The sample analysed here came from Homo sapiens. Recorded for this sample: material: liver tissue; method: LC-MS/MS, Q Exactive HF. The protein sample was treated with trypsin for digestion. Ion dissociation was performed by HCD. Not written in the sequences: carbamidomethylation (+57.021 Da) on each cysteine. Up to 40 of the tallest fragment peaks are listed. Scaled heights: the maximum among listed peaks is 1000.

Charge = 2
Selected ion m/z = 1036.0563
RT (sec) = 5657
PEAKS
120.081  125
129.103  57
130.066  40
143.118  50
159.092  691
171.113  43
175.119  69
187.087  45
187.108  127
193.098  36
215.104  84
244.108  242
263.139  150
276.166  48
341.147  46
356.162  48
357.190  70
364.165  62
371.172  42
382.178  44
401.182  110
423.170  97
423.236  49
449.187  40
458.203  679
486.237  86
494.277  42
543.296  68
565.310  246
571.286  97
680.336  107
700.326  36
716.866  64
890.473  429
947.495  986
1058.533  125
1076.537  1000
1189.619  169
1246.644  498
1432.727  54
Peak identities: y1 at 175.119; y2 at 276.166; y3 at 423.236; y4 at 494.277; y5 at 565.310; y6 at 680.336; y8 at 890.473; y9 at 947.495; y10 at 1076.537; y11 at 1189.619; y12 at 1246.644; y13 at 1432.727; y13^2 at 716.866; y10-18 at 1058.533; internal-GI-28 at 143.118; internal-GI at 171.113; internal-DV-28 at 187.108; internal-DV at 215.104; internal-WG at 244.108; internal-WGI at 357.190; internal-DVW at 401.182; internal-DVWG at 458.203; internal-WGIE at 486.237; imm(F) at 120.081; imm(W) at 159.092
First choice: [Acetyl]-LIRDVWGIEGPIDAAFTR
Confidence in the match: 99%
Calculated monoisotopic mass: 2070.0898 Da | Precursor error: +4.0 ppm | Share of listed intensity explained: 87% | Cleavages seen: 12 of 17 | Protein match: Vitronectin (VTN, P04004) | Observed mass: 2070.098 Da | Residues whose order the peaks leave open: L1-V5, P11-I12